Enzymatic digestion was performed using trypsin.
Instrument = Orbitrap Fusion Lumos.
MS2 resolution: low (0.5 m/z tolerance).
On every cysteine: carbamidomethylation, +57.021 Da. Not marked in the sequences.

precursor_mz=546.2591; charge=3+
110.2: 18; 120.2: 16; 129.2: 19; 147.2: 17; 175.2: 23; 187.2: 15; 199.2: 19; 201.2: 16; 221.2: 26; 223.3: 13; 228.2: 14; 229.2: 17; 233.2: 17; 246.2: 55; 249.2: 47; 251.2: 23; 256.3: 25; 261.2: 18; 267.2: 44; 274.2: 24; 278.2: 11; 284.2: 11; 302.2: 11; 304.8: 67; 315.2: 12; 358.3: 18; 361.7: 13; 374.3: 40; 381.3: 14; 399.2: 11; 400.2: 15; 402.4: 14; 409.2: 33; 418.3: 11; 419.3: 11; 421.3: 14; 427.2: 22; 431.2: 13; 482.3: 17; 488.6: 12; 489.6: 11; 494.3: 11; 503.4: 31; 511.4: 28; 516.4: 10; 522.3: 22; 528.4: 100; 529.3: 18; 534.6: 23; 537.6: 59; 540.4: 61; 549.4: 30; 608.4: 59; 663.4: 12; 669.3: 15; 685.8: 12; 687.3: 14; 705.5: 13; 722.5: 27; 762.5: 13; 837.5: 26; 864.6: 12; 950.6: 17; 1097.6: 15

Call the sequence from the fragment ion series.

Precursor m/z 546.2591, charge 3+, neutral mass 1635.755 Da.

y series, C-terminal residue first, counted from water plus a proton (19.018):
y1 175.2: +156.2 = R
y2 246.2: +71.0 = A
y3 374.3: +128.1 = K/Q
y4 511.4: +137.1 = H
y5 608.4: +97.0 = P
y6 722.5: +114.1 = N
y7 837.5: +115.0 = D
y8 950.6: +113.1 = L/I
y9 1097.6: +147.0 = F
From the end of the y ladder to the whole peptide (MH+): 539.2 = an unassigned stretch

The b-ion series, read from the N-terminus, with a start of 1.007 (one proton):
b2 267.2: +266.2 = a gap (could be E + H, in either order)
b3 427.2: +160.0 = C(+57.02)
b5 687.3: +260.1 = a gap (could be E + M, or F + L/I, or L/I + M(+15.99), or P + Y, in either order)

Between the cleavages of b 427.2 and y 1097.6, by the precursor mass: 113.0 = L/I

The steps fix <266.2>CLFLDNPH(K/Q)AR, where a mass stands for residues that they leave open. Mass does not tell L from I, so L stands for either.

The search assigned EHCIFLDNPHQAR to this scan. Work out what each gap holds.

266.2 Da is EH, whose residues add up to 266.102.
Its calculated mass is 1635.758 Da, and the precursor gives 1635.755.

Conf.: 0.99
Fragment assignments: Imm-H = 110.2, Imm-F = 120.2, y1 = 175.2, y2-H2O = 228.2, y2-NH3 = 229.2, y2 = 246.2, b2-H2O = 249.2, y4++ = 256.3, b2 = 267.2, y5++ = 304.8, y3 = 374.3, a3 = 399.2, b3-H2O = 409.2, y7++ = 419.3, b3 = 427.2, y4-NH3 = 494.3, y12+++ = 503.4, y4 = 511.4, y9++ = 549.4, y5 = 608.4, y11++ = 685.8, b5 = 687.3, y6-NH3 = 705.5, y6 = 722.5, y7 = 837.5, y8 = 950.6, y9 = 1097.6